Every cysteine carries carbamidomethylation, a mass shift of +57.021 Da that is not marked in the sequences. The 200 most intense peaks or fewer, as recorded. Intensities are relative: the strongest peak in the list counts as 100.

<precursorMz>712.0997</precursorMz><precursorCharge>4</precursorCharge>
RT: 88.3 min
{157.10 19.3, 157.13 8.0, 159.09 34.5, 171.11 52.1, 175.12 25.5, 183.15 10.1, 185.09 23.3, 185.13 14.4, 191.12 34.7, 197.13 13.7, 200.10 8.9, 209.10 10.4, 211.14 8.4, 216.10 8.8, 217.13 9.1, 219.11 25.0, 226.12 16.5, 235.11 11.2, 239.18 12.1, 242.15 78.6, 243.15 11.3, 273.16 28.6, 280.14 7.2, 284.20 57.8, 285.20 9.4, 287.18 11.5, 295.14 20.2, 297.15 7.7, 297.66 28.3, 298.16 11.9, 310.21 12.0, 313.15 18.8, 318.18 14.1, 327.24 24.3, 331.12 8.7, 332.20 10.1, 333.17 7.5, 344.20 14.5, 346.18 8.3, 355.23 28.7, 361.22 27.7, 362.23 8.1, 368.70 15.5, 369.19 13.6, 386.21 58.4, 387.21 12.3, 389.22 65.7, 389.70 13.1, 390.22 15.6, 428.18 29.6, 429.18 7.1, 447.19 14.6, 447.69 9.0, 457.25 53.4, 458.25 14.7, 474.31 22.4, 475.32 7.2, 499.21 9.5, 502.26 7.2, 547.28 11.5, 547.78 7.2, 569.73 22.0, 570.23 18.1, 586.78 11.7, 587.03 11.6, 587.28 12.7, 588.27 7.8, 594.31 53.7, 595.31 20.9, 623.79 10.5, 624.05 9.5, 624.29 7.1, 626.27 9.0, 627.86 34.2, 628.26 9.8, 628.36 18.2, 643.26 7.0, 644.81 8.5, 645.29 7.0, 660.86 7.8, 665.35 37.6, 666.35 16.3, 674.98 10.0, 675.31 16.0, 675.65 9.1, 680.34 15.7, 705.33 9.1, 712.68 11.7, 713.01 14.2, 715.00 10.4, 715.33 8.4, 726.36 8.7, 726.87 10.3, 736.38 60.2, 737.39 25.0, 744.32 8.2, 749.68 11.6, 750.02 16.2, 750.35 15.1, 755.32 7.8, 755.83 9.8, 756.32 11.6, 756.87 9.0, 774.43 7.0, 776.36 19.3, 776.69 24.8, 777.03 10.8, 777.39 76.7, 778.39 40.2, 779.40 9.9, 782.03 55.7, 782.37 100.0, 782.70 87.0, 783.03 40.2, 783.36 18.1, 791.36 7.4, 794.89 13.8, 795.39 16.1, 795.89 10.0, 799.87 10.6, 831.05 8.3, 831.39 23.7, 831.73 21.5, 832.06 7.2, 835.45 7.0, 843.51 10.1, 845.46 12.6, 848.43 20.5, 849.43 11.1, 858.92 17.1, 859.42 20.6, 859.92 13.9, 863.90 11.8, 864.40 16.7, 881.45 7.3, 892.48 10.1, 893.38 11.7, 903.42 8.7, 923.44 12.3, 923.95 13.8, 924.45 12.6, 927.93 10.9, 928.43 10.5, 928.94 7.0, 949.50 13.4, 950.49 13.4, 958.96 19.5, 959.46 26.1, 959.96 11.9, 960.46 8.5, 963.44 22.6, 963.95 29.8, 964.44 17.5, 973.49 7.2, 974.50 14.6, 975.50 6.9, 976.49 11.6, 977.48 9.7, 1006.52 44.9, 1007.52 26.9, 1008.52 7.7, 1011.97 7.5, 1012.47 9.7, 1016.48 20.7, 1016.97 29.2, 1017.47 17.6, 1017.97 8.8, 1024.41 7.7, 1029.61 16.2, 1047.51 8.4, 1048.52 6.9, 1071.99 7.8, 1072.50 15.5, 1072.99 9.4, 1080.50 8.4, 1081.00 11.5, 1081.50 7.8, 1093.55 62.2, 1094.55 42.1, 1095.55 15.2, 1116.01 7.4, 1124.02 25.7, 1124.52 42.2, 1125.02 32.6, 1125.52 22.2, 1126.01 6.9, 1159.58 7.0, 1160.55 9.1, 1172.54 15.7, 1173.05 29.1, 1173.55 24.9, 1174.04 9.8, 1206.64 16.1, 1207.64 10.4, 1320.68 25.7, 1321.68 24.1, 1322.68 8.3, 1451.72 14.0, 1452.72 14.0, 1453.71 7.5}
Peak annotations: {"171.11": "b2", "175.12": "y1", "242.15": "internal GIA", "243.15": "internal GIA isotope", "280.14": "internal AAH", "284.20": "b3", "285.20": "b3 isotope", "295.14": "internal PSQ-H2O", "297.66": "y5++", "298.16": "y5++ isotope", "313.15": "internal PSQ", "327.24": "a4", "331.12": "internal SQD", "332.20": "internal IAF", "333.17": "y6++", "355.23": "b4", "368.70": "y7++", "369.19": "y3-NH3", "386.21": "y3", "387.21": "y3 isotope", "389.22": "internal GIAF", "390.22": "internal GIAF isotope", "428.18": "internal PSQD", "429.18": "internal PSQD isotope", "457.25": "y4", "458.25": "y4 isotope", "499.21": "internal PSQDA", "547.28": "y12++", "547.78": "y12++ isotope", "594.31": "y5", "595.31": "y5 isotope", "628.26": "internal PSQDAE", "665.35": "y6", "666.35": "y6 isotope", "726.36": "y15++", "726.87": "y15++ isotope", "736.38": "y7", "737.39": "y7 isotope", "749.68": "y23+++", "750.02": "y23+++ isotope", "750.35": "y23+++ 2nd isotope", "782.03": "y24+++", "782.37": "y24+++ isotope", "782.70": "y24+++ 2nd isotope", "783.03": "y24+++ 3rd isotope", "794.89": "y16++", "795.39": "y16++ isotope", "795.89": "y16++ 2nd isotope", "835.45": "y8", "858.92": "y18++", "859.42": "y18++ isotope", "859.92": "y18++ 2nd isotope", "892.48": "y9", "923.44": "y19++", "923.95": "y19++ isotope", "924.45": "y19++ 2nd isotope", "949.50": "y10", "958.96": "y20++", "959.46": "y20++ isotope", "959.96": "y20++ 2nd isotope", "960.46": "y20++ 3rd isotope", "1006.52": "y11", "1007.52": "y11 isotope", "1008.52": "y11 2nd isotope", "1016.48": "y21++", "1016.97": "y21++ isotope", "1017.47": "y21++ 2nd isotope", "1017.97": "y21++ 3rd isotope", "1071.99": "y22-NH3++", "1072.50": "y22-NH3++ isotope", "1080.50": "y22++", "1081.00": "y22++ isotope", "1081.50": "y22++ 2nd isotope", "1093.55": "y12", "1094.55": "y12 isotope", "1095.55": "y12 2nd isotope", "1124.02": "y23++", "1124.52": "y23++ isotope", "1125.02": "y23++ 2nd isotope", "1125.52": "y23++ 3rd isotope", "1172.54": "y24++", "1173.05": "y24++ isotope", "1173.55": "y24++ 2nd isotope", "1174.04": "y24++ 3rd isotope", "1206.64": "y13", "1207.64": "y13 isotope", "1320.68": "y14", "1321.68": "y14 isotope", "1322.68": "y14 2nd isotope", "1451.72": "y15", "1452.72": "y15 isotope"}
Candidate peptides: {"IGIAFPSQDAEGAHMNLSGGGVAAHAPNR": "secure"}
PTMs: none; Chemical formula: C121H189N39O39S; Error: -1.0 ppm; Matched intensity: 59%; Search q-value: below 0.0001; Residues whose order the peaks leave open: I1-G2, G12-A13, P27-N28

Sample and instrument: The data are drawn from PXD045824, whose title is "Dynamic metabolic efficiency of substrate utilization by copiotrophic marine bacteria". Organisms in this study: Alteromonas macleodii and Ruegeria pomeroyi DSS-3. Experimental condition: strain: DSS-3; material: cells; medium: acetate. The digest was prepared with trypsin. The instrument in this experiment was Orbitrap Fusion.